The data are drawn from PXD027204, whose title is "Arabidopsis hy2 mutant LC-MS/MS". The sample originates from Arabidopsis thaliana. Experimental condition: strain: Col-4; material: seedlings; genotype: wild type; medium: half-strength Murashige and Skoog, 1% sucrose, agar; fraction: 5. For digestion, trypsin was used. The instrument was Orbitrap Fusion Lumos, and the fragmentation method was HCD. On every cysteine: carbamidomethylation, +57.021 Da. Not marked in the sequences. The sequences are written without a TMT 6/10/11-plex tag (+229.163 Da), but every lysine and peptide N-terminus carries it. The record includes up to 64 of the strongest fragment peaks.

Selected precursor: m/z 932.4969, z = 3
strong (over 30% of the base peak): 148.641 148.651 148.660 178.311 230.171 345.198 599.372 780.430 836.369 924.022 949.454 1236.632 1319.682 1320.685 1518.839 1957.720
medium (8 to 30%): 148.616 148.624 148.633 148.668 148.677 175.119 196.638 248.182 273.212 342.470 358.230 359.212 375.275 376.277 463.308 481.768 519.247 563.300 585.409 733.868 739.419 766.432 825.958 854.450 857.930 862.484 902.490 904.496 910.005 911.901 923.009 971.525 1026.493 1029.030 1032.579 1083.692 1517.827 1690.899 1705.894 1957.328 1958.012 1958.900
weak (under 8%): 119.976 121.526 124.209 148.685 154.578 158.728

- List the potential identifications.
  ECTSEIPVGKPIGDDFESK
Estimated probability: 0.99

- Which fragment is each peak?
  230.17 cleaved tag; 359.21 b1; 376.28 y1; 463.31 y2; 519.25 b2; 739.42 y4; 780.43 b10++; 825.96 y11++; 836.37 b5; 854.45 y5; 924.02 y13++; 949.45 b6; 971.53 b14++; 1026.49 y7; 1029.03 b15++; 1236.63 y9

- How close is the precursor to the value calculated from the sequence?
  The computed m/z is 932.4962; the error is therefore +0.8 ppm.

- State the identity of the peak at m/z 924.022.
  For m/z 924.022, the assignment is y13++: the last 13 residues (PVGKPIGDDFESK), charge 2+.